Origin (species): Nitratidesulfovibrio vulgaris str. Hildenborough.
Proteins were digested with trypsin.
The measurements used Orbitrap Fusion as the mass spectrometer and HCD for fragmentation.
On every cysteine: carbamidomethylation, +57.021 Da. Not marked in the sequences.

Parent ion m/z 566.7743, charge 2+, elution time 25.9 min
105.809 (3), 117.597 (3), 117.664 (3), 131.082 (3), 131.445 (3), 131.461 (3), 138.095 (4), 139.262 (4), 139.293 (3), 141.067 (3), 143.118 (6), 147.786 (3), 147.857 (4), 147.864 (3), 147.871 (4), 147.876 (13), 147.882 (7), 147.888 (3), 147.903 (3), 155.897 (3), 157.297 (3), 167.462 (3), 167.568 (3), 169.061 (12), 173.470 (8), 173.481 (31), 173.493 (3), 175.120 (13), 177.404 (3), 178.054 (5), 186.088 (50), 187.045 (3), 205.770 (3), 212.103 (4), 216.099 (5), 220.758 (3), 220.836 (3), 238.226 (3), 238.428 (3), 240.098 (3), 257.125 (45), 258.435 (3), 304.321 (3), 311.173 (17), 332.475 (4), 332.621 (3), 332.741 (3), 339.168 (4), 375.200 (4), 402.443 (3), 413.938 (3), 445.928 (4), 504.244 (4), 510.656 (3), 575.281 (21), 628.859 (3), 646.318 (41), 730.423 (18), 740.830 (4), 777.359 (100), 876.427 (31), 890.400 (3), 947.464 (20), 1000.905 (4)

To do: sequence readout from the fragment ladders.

Neutral mass 1131.534 Da (precursor m/z 566.7743, 2+).

y ladder as read from the C-terminus, with water plus a proton (19.018) as the base:
y1 175.120: +156.102 = R
y3 375.200: +200.080 = maybe A + E; order not shown
y4 504.244: +129.044 = E
y5 575.281: +71.037 = A
y6 646.318: +71.037 = A
y7 777.359: +131.041 = M
y8 876.427: +99.068 = V
y9 947.464: +71.037 = A
Delta (MH+ - last y): 185.08 = maybe A + N, or G + Q; order not shown

b-ion series, N-terminus onward, starting at 1.007 (a proton):
b2 186.088: +185.081 = maybe A + N, or G + Q; order not shown
b3 257.125: +71.037 = A

Together the steps give <gap 185.081>AVMAAE<gap 200.080>R, with each open stretch written as its mass.

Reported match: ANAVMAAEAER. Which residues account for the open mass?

AN accounts for the 185.081 gap (calc. 185.080).
AE accounts for the 200.080 gap (calc. 200.080).
Calculated mass 1131.534 Da; observed 1131.534 Da.

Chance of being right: 99%
Interpreted peaks:
169.061	b2-NH3+
175.120	y1+
186.088	b2+
240.098	b3-NH3+
257.125	b3+
339.168	b4-NH3+
375.200	y3+
504.244	y4+
575.281	y5+
646.318	y6+
777.359	y7+
876.427	y8+
947.464	y9+